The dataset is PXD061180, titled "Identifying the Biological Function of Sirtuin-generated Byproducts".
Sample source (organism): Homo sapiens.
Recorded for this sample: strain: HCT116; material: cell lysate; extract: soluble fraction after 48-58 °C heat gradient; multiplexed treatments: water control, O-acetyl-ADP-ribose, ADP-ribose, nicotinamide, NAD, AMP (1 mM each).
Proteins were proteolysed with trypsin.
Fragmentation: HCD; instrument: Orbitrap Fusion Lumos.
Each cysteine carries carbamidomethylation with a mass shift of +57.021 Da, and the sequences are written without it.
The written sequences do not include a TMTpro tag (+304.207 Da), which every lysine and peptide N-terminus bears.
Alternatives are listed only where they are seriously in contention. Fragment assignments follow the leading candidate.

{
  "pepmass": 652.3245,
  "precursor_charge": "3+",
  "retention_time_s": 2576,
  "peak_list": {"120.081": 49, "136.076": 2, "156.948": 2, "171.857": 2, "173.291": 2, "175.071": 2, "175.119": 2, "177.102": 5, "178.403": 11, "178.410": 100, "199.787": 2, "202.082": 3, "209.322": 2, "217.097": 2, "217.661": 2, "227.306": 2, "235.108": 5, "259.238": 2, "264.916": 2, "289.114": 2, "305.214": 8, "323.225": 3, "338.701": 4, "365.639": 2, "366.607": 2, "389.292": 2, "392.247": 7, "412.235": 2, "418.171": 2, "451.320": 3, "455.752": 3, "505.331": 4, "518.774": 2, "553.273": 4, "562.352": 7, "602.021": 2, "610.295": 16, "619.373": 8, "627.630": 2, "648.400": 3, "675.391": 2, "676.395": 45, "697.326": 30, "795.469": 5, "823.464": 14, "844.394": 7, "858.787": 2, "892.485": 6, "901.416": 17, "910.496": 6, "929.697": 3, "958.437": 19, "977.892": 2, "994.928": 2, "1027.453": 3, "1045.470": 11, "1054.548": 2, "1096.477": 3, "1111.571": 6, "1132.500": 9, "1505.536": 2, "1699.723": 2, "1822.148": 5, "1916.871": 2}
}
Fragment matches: 120.081 F immonium, 676.395 b5, 697.326 y7, 958.437 y10, 901.416 y9, 610.295 y6, 823.464 b6, 1045.470 y11, 1132.500 y12, 305.214 intact tag, 619.373 b4, 562.352 b3, 844.394 y8, 392.247 b1, 892.485 b7-18, 910.496 b7, 1111.571 b10, 795.469 a6, 235.108 internal FS, 553.273 y5, 505.331 b2, 1027.453 y11-18, 202.082 internal SGG, 648.400 a5, 175.119 y1, 289.114 internal SSGG, 217.097 internal FS-18, 175.071 internal SS, 1054.548 b9
Likeliest peptide: SLGGGFSSGGFSGGSFSR (99%)
Error: +0.6 ppm; Share of listed intensity explained: 61%; Backbone bonds with an ion: 14 of 17; From protein: Keratin, type I cytoskeletal 10 (KRT10, P13645); Position in protein: 42-59; Termini: one end was not made by the enzyme; Order taken from the database: G14-S17